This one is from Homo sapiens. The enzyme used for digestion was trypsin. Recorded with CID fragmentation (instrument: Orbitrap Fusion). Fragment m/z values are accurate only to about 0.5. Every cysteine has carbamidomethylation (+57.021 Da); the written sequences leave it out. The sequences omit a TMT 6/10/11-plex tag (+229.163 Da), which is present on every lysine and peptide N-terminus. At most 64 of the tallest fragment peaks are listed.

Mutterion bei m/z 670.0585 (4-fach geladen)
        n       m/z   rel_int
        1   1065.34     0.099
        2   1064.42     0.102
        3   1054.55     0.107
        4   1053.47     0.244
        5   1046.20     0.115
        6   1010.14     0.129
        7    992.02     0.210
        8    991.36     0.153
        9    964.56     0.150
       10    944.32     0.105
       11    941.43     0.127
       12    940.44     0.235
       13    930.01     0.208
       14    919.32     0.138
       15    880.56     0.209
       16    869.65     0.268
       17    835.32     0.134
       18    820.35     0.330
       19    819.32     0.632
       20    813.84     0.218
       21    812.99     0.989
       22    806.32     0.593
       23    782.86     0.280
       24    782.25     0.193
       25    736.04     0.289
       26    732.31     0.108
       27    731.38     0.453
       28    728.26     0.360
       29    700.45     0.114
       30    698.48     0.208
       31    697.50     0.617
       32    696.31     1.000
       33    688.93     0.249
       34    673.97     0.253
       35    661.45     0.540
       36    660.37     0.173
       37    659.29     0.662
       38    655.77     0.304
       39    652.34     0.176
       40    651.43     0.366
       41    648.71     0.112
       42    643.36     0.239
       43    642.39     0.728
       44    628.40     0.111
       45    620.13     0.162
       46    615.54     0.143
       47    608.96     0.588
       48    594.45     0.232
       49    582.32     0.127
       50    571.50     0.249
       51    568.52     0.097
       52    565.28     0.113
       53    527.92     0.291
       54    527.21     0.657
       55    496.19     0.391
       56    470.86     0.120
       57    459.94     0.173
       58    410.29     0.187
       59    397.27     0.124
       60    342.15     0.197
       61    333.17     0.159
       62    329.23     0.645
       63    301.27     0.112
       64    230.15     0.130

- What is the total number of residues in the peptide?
  Its length is 20 residues.

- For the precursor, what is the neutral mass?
  Multiplying (m/z − 1.00728) by 4 gives a neutral mass of 2676.205 Da.

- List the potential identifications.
  FSTMPFLYCNPGDVCYYASR
Estimated confidence: 0.99

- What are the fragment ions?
  b4 = 696.31, y13^2+ = 812.99, y5 = 659.29, y6 = 819.32, y12^2+ = 731.38, y4 = 496.19, y11^2+ = 651.43, y6 M+1 = 820.35, y14^2+ = 869.65, b7 = 1053.47, b6 = 940.44, y10^2+ = 594.45, b13^2+ = 880.56, b14^2+ = 930.01, y6^2+ = 410.29, y5 M+1 = 660.37, y3 = 333.17, y16^2+ = 991.36, b15^2+ = 1010.14, b6 M+1 = 941.43, b3 = 565.28, b7 M+1 = 1054.55

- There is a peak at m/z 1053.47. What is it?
  Peak m/z 1053.47 -> b7: the first 7 residues (FSTMPFL), charge 1+.